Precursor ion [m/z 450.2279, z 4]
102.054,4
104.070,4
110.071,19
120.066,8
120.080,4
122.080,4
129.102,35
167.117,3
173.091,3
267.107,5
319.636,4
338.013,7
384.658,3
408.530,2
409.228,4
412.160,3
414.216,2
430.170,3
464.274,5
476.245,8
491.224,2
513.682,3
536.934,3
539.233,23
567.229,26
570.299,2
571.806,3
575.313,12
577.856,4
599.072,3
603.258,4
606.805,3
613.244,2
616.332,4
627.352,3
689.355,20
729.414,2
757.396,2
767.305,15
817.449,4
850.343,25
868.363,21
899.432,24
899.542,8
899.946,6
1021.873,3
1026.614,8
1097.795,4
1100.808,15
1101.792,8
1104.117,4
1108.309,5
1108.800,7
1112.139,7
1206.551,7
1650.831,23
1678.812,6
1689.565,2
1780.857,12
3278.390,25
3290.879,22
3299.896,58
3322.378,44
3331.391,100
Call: HEYHAETIKNVREAT, probability 99%
Calculated mass: 1796.8806 Da
Bond coverage: 11 of 14
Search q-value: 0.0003
Residues the ladder does not order: H1-E2, R12-A14
Peak annotations:
102.05 → y1-H2O
110.07 → immonium H
120.07 → y1
173.09 → y2-H2O
267.11 → b2
319.64 → b5++
408.53 → b10+++
409.23 → y7++
412.16 → b3-H2O
430.17 → b3
476.25 → y4
491.22 → b8++
539.23 → a4
567.23 → b4
571.81 → y10-H2O++
575.31 → y5
616.33 → y11++
689.36 → y6
757.40 → y13-H2O++
767.31 → b6
817.45 → y7
850.34 → b7-H2O
868.36 → b7
1206.55 → b10-NH3
1650.83 → a14
1678.81 → b14

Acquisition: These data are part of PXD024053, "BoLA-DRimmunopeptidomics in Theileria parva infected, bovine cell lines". Organism: Bos taurus. The peptides under study were measured in the absence of a protease digestion step.